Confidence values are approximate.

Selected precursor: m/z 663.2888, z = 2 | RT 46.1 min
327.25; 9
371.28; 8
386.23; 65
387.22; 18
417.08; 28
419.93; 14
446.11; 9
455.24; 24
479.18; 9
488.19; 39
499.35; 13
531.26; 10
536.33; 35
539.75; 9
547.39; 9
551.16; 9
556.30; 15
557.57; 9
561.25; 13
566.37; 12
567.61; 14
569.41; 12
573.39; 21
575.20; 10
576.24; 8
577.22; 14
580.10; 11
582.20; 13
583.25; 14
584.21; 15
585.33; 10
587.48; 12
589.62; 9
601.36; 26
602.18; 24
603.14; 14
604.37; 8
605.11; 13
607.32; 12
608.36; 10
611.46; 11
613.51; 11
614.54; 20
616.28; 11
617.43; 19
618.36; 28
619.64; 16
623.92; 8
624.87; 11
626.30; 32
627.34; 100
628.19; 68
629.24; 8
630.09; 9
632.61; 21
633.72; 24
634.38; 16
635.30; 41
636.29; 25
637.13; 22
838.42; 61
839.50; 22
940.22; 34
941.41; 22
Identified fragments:
| m/z | ion |
|---|---|
| 386.23 | y4 |
| 499.35 | y5 |
| 556.30 | y6 |
| 627.34 | y7 |
| 838.42 | y10 |
| 455.24 | y11^2 |
| 417.08 | b2 |
| 488.19 | b3 |
| 940.22 | b9 |
| 387.22 | y4 M+1 |
| 839.50 | y10 M+1 |
| 941.41 | b9 M+1 |
Suggested sequence: (ac)-MY(ph)APGGAGLPGGR (high, 99%)
Elemental formula: C54H85N16O19PS | Intensity explained: 35% | Bonds covered: 6 of 12 | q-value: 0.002 | Protein match: Transmembrane protein 127 (TMEM127, O75204) | Observed mass: 1324.563 Da

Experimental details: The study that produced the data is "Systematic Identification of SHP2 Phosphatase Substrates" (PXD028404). Biological source: Homo sapiens. The protease used was trypsin. Instrument: LTQ Orbitrap Velos; fragmentation: CID. Low-resolution MS/MS; allow 0.5 m/z on fragment masses.